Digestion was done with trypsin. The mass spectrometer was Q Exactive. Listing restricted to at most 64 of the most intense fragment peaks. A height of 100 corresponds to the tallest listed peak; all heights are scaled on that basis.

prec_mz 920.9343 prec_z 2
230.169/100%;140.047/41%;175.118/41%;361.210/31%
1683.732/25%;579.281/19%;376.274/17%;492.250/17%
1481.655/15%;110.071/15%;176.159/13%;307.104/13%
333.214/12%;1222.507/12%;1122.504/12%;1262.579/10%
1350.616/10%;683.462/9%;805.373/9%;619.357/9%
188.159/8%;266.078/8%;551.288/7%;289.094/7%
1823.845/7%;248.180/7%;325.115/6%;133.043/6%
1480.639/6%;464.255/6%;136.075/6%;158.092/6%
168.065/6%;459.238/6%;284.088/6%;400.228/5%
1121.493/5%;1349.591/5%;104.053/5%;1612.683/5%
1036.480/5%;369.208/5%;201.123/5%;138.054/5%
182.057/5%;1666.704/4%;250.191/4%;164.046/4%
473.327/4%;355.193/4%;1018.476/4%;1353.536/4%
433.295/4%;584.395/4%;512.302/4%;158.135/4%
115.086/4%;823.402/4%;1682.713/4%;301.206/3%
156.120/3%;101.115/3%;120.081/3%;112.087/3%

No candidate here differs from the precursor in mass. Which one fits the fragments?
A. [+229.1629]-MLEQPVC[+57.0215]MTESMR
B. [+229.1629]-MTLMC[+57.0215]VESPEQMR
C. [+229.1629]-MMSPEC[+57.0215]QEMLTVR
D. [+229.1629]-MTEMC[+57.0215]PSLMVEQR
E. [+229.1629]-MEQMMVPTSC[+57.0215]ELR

Choose C, [+229.1629]-MMSPEC[+57.0215]QEMLTVR. Matched b and y fragment ions: 3 for A, 3 for B, 11 for C, 3 for D and 3 for E.

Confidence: 99%
Fragment matches: 104.053 is imm. M | 112.087 is imm. R-17 | 133.043 is imm. C(cam) | 158.092 is y1-17 | 175.118 is y1 | 230.169 is tag ion | 333.214 is a1 | 361.210 is b1 | 464.255 is a2 | 492.250 is b2 | 551.288 is a3 | 579.281 is b3 | 619.357 is y5 | 805.373 is b5 | 1018.476 is y8-18 | 1036.480 is y8 | 1222.507 is b8 | 1262.579 is y10 | 1349.591 is y11 | 1353.536 is b9 | 1480.639 is y12